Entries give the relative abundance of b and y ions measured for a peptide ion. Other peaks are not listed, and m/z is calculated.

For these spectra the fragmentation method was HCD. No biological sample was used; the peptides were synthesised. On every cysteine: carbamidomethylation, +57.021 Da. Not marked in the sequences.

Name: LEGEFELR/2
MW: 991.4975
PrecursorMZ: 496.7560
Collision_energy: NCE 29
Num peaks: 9
175.119 4 y1
243.134 28 b2
288.203 9 y2
300.155 4 b3
417.246 5 y3
564.314 14 y4
693.357 5 y5
750.378 100 y6
879.421 32 y7

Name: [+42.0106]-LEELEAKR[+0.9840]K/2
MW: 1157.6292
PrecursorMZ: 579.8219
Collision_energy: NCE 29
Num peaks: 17
147.113 100 y1
285.145 85 b2
304.198 21 y2
373.232 13 y6^2+
414.187 98 b3
432.293 16 y3
437.753 25 y7^2+
502.275 69 y8^2+
503.330 35 y4
527.271 39 b4
632.373 66 y5
656.314 23 b5
727.351 14 b6
745.457 57 y6
874.499 44 y7
1003.542 29 y8
1012.531 3 b8

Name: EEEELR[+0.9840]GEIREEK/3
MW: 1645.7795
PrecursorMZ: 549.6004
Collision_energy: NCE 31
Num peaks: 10
147.113 73 y1
259.092 72 b2
276.155 41 y2
405.198 56 y3
509.270 60 y8^2+
565.812 90 y9^2+
630.333 85 y10^2+
694.854 100 y11^2+
750.844 11 b12^2+
759.376 14 y12^2+

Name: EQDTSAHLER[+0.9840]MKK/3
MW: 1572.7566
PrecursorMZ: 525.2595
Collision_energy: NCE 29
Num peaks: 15
147.113 9 y1
258.108 4 b2
275.208 4 y2
403.234 3 y6^2+
406.248 8 y3
471.763 12 y7^2+
507.282 17 y8^2+
550.798 63 y9^2+
563.333 3 y4
601.322 48 y10^2+
658.835 100 y11^2+
692.376 6 y5
722.864 2 y12^2+
805.460 6 y6
942.519 2 y7

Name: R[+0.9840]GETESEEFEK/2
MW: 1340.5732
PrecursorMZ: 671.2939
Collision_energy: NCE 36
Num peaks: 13
147.113 33 y1
215.114 4 b2
276.155 30 y2
344.156 4 b3
423.224 56 y3
460.186 3 b8^2+
552.266 34 y4
681.309 22 y5
768.341 100 y6
897.384 55 y7
998.431 67 y8
1127.474 9 y9
1184.495 18 y10

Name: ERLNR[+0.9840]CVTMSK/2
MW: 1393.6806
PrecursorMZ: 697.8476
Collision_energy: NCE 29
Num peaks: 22
147.113 40 y1
234.145 100 y2
286.151 3 b2
365.185 48 y3
415.701 3 b6^2+
465.235 3 b7^2+
466.233 52 y4
498.734 4 y8^2+
513.278 4 b4
515.759 26 b8^2+
565.301 10 y5
581.279 4 b9^2+
624.795 11 b10^2+
633.326 26 y10^2+
670.363 13 b5
725.332 30 y6
830.394 13 b6
929.462 45 b7
996.460 5 y8
1030.510 54 b8
1161.550 64 b9
1248.582 34 b10